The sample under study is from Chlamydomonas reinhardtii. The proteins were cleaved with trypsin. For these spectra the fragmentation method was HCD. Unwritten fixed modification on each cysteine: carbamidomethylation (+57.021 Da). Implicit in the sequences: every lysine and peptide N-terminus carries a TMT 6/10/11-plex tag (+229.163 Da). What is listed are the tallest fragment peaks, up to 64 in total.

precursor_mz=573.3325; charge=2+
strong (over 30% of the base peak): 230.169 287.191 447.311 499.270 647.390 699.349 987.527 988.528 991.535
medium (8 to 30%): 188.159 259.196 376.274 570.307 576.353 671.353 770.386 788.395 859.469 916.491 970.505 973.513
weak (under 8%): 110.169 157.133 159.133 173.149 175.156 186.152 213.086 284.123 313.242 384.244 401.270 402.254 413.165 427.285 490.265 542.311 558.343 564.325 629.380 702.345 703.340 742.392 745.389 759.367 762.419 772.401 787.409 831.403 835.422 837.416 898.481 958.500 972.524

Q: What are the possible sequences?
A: GPDAEAK
Estimated probability: 0.99
Close rivals: none in contention

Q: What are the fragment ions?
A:
b3	499.270
tag ion	230.169
y4	647.390
y2	447.311
b5	699.349
b1	287.191
y1	376.274
y6	859.469
b6	770.386
b4	570.307
y3	576.353
a1	259.196
a5	671.353
y5	762.419
parent-H2O++	564.325
a6	742.392
int. PD	213.086
int. PDA	284.123
y5-NH3	745.389
b2	384.244
y3-H2O	558.343
y4-H2O	629.380
int. PDAE	413.165
a4	542.311

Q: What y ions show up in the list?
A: y1, y2, y3, y4, y5 and y6.

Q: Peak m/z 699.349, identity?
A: m/z 699.349: b5, the first 5 residues (GPDAE), charge 1+.

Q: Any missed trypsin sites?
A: None.